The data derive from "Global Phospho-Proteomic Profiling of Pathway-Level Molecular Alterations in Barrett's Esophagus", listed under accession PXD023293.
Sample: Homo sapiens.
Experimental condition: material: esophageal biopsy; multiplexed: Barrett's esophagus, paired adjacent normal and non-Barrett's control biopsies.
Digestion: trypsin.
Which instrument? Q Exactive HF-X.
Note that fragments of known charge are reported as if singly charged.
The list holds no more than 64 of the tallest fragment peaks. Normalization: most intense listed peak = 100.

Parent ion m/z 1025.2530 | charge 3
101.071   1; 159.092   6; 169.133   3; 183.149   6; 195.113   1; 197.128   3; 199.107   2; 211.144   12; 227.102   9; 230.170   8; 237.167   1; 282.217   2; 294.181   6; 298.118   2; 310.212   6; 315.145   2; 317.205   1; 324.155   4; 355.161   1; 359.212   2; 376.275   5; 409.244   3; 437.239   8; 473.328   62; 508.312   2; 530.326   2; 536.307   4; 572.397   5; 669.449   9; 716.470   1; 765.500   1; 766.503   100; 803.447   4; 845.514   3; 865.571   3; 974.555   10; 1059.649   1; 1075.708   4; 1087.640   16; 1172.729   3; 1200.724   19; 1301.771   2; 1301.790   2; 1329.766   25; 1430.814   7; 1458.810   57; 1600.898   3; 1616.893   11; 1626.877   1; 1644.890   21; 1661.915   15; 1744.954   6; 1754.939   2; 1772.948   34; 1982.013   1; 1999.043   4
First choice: [+229.1629]-EK[+229.1629]EELIEEWQPEPLVPPVPK[+229.1629] (99%)
Modified residues: a TMT 6/10/11-plex tag on the N-terminus, a TMT 6/10/11-plex tag on K2 and a TMT 6/10/11-plex tag on K20
Calculated mass: 3072.7356 Da
Error: +0.5 ppm
Matched intensity: 93%
Backbone bonds with an ion: 17 of 19
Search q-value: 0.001
Peak annotations: 101.071 = immonium Q | 159.092 = immonium W | 169.133 = int VP-CO | 183.149 = int PL-CO | 195.113 = int PP | 197.128 = int VP | 199.107 = int PE-CO | 211.144 = int PL | 227.102 = int PE | 230.170 = intact tag | 237.167 = y2^2 | 294.181 = int VPP | 310.212 = int PLV | 315.145 = int WQ | 324.155 = int PEP | 355.161 = int QPE | 359.212 = b1 | 376.275 = y1 | 437.239 = int PEPL | 473.328 = y2 | 536.307 = int PEPLV | 572.397 = y3 | 669.449 = y4 | 716.470 = b2 | 766.503 = y5 | 845.514 = b3 | 865.571 = y6 | 974.555 = b4 | 1059.649 = a5 | 1075.708 = y8 | 1087.640 = b5 | 1172.729 = a6 | 1200.724 = b6 | 1301.771 = a7 | 1329.766 = b7 | 1430.814 = a8 | 1458.810 = b8 | 1616.893 = a9 | 1626.877 = b9-H2O | 1644.890 = b9 | 1744.954 = a10 | 1754.939 = b10-H2O | 1772.948 = b10 | 1982.013 = b12-NH3 | 1999.043 = b12